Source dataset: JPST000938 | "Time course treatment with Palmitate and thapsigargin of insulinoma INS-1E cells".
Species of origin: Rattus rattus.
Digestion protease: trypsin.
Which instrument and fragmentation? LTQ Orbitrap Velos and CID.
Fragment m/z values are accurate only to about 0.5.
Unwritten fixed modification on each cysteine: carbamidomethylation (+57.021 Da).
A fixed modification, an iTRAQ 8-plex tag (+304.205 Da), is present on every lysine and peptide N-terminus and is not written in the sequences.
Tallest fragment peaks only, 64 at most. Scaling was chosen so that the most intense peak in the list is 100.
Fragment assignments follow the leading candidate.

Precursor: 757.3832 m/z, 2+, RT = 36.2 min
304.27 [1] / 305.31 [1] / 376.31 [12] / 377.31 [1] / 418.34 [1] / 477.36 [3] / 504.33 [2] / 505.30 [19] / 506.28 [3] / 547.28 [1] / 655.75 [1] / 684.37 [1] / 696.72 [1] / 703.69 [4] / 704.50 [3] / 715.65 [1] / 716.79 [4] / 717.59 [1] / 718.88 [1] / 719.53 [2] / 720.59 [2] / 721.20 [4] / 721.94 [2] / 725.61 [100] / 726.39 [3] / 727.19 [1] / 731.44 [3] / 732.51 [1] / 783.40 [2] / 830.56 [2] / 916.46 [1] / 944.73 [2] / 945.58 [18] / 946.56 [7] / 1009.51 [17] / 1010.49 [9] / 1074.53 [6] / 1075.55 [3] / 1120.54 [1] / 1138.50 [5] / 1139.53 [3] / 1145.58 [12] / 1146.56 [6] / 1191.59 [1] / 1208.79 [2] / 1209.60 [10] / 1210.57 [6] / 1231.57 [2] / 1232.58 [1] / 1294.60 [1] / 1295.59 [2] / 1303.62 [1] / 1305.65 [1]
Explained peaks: 505.30 b2; 1009.51 y8; 376.31 b1; 1010.49 y8 iso1; 1074.53 b7-NH3; 1138.50 y9; 506.28 b2 iso1; 1075.55 b7-NH3 iso1; 731.44 b4; 1139.53 y9 iso1; 477.36 a2; 783.40 y6; 732.51 b4 iso1; 377.31 b1 iso1
Match: AEPEVNM[+15.9949]FTR (firm)
PTMs: oxidation on M7 | Molecular formula: C58[13C]7H104N17[15N]O21S | Monoisotopic mass: 1512.7549 Da | Precursor mass error: -2.0 ppm | Explained intensity: 29% | Bonds covered: 3 of 9 | Observed mass: 1512.752 Da